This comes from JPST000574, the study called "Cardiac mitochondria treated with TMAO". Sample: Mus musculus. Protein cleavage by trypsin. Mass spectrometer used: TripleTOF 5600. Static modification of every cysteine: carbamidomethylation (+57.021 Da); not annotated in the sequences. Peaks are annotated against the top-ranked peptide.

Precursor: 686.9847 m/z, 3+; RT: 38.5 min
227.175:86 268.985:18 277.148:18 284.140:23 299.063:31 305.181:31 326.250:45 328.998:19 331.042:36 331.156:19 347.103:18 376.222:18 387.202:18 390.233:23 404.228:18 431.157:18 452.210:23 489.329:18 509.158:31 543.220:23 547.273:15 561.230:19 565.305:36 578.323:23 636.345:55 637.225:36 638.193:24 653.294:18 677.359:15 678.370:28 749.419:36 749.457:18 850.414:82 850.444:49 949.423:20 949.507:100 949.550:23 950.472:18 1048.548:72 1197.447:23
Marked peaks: 305.181 -> y3, 347.103 -> b3, 452.210 -> y4, 543.220 -> b5-H2O, 561.230 -> b5, 565.305 -> y5, 636.345 -> y6, 749.419 -> y7, 1197.447 -> b11
Best hit: ADCTITM[Oxidation]ADSDLLALM[Oxidation]TGK
Match confidence: 0.90
Molecular formula: C83H143N21O33S3 | Calculated monoisotopic mass: 2057.9319 Da | Precursor mass error: +0.2 ppm | Share of listed intensity explained: 21% | Bonds covered: 8 of 18 | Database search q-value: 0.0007 | Observed mass: 2057.932 Da